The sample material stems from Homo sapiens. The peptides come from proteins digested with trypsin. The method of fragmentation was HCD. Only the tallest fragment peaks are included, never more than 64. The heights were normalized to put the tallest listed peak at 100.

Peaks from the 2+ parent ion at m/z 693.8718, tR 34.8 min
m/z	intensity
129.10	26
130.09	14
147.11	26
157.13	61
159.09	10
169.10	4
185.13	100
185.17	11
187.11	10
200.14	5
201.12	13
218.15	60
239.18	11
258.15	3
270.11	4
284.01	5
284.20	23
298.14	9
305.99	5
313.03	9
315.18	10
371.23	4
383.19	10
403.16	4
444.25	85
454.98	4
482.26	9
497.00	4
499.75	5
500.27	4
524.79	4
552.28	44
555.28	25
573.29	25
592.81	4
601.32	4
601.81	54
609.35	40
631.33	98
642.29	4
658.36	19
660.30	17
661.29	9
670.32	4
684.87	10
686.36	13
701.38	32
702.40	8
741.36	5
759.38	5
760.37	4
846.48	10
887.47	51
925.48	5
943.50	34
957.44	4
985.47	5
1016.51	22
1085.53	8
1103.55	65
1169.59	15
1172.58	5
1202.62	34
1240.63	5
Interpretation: ALVSEWKEPQ[+0.9840]AK
Chance of being right: 0.99
Modified residues: deamidation on Q10 | Monoisotopic mass: 1385.7191 Da | Explained intensity: 76% | Bond coverage: 10 of 11 | Species: Homo sapiens | Residues the ladder does not order: P9-Q10
Assigned peaks: 147.11 y1 +K | 218.15 y2 +A | 444.25 y4 +PQ[+0.9840] | 573.29 y5 +E | 701.38 y6 +K | 887.47 y7 +W | 1016.51 y8 +E | 1103.55 y9 +S | 552.28 y9^2+ | 1202.62 y10 +V | 601.81 y10^2+ | 658.36 y11^2+ +L | 185.13 b2 +AL | 284.20 b3 +V | 371.23 b4 +S | 686.36 b6 +EW | 943.50 b8 +KE | 1169.59 b10 +PQ[+0.9840] | 1240.63 b11 +A | 129.10 y1-H2O | 130.09 y1-NH3 | 200.14 y2-H2O | 201.12 y2-NH3 | 555.28 y5-H2O | 499.75 y8-H2O^2+ | 1085.53 y9-H2O | 592.81 y10-H2O^2+ | 482.26 b5-H2O | 925.48 b8-H2O | 157.13 a2 | 684.87 p-H2O^2+ | 169.10 internal VS-H2O | 187.11 internal VS | 258.15 internal KE | 298.14 internal PQ[+0.9840]A | 315.18 internal WK | 403.16 internal SEW | 159.09 immonium W